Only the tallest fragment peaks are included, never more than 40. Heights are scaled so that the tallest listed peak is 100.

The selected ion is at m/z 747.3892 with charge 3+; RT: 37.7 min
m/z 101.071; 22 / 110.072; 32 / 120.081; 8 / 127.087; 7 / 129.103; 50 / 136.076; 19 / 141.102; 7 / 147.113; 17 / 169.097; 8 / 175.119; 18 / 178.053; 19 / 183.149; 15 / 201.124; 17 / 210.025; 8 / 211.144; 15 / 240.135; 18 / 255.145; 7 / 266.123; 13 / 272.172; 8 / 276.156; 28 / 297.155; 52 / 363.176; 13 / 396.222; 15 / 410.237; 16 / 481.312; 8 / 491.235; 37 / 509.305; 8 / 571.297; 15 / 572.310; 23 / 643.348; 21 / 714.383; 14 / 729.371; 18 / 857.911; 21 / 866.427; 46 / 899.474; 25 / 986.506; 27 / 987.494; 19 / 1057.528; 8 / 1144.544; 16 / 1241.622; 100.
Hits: {"LPAQVPGAHQPSASGGAAAASAAPR": "99%"}
PTMs: none; Molecular formula: C95H154N32O31; Monoisotopic mass: 2239.1458 Da; Matched intensity: 71%; Backbone bonds with an ion: 12 of 24; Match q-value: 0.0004; Observed mass: 2239.146 Da; Order not fixed by the main ion series: L1-P2, A3-Q4, P6-Q10, P11-S12, G15-A17, A20-A23
Peak identities:
175.119  y1
272.172  y2
572.310  y6
643.348  y7
714.383  y8
899.474  y11
986.506  y12
1057.528  y13
1241.622  y15
866.427  y20 2+
211.144  b2
410.237  b4
509.305  b5
255.145  y2-NH3
857.911  y20-NH3 2+
183.149  a2
481.312  a5
141.102  int. PA-CO
169.097  int. PA
240.135  int. AAP
266.123  int. HQ
297.155  int. PAQ
363.176  int. HQP
396.222  int. PAQV
491.235  int. PGAHQ
101.071  immonium Q
110.072  immonium H

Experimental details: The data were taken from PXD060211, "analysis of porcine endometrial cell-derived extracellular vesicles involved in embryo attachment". The sample was sourced from Sus scrofa domesticus. Recorded for this sample: strain: primary endometrial cells; material: extracellular vesicles from cell culture medium; medium: DMEM without fetal bovine serum. enzyme=trypsin. The peptides were measured on Q Exactive.